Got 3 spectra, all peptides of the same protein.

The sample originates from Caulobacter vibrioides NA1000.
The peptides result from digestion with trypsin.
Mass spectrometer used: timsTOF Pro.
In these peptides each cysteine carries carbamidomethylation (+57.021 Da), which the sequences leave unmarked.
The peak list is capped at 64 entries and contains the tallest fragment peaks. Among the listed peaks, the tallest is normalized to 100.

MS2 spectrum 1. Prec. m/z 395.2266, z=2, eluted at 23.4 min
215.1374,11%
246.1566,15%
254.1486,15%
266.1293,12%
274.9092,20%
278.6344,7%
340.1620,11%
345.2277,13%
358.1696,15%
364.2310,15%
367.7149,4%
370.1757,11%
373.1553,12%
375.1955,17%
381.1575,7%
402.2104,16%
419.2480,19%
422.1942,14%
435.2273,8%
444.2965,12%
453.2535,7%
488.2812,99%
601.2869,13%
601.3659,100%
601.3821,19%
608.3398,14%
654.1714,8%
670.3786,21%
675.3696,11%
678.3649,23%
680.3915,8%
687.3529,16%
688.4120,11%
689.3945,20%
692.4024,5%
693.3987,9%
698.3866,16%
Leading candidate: TSILEAR (0.99)
Annotation:
246.1566 y2
375.1955 y3
488.2812 y4
601.3659 y5
688.4120 y6
358.1696 y3-NH3
670.3786 y6-H2O

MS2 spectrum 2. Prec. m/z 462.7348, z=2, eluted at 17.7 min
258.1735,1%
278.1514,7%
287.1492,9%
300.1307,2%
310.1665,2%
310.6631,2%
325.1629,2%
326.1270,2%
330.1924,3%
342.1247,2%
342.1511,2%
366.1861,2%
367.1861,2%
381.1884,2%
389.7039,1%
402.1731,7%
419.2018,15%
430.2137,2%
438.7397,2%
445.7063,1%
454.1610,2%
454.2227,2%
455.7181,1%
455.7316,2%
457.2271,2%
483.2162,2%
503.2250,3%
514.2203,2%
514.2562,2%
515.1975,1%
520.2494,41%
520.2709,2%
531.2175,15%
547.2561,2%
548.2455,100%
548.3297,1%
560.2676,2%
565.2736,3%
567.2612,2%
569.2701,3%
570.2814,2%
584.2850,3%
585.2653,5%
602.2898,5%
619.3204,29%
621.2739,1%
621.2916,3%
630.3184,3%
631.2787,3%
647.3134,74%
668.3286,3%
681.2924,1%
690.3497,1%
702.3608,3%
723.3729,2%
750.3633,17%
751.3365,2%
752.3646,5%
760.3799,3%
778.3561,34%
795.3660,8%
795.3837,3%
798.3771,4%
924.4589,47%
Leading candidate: FRDEVMK (0.99)
Annotation:
278.1514 y2
621.2916 y5
419.2018 b3
548.2455 b4
647.3134 b5
778.3561 b6
287.1492 b2-NH3
402.1731 b3-NH3
531.2175 b4-NH3
520.2494 a4
619.3204 a5
750.3633 a6
454.2227 precursor-NH3++
924.4589 precursor

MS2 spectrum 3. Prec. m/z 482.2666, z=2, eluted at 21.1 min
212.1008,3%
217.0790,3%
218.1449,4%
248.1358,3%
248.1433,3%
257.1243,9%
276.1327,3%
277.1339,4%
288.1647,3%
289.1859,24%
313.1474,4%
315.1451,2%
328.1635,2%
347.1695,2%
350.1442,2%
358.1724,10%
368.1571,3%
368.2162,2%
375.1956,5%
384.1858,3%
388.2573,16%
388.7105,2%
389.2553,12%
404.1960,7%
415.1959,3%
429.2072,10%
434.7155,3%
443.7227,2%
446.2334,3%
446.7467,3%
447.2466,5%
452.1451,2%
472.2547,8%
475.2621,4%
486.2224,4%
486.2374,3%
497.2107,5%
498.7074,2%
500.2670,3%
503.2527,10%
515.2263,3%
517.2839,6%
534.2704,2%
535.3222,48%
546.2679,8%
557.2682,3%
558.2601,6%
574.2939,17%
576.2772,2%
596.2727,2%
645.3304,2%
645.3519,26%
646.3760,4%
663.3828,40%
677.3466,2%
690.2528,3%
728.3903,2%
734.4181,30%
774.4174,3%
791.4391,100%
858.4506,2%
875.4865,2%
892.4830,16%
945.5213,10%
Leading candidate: ATGAQFVAAK (0.99)
Annotation:
289.1859 y3
388.2573 y4
535.3222 y5
663.3828 y6
734.4181 y7
791.4391 y8
892.4830 y9
446.7467 y9++
429.2072 b5
576.2772 b6
774.4174 y8-NH3
212.1008 b3-H2O
558.2601 b6-H2O
257.1243 int GAQ
276.1327 int QF
347.1695 int AQF
358.1724 int TGAQ

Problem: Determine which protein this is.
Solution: Bifunctional uridylyltransferase/uridylyl-removing enzyme (glnD, B8GWX0).

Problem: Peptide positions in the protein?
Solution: TSILEAR (177-183), FRDEVMK (199-205), ATGAQFVAAK (206-215).

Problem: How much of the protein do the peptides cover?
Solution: That is 24 of 940 residues, so 3%.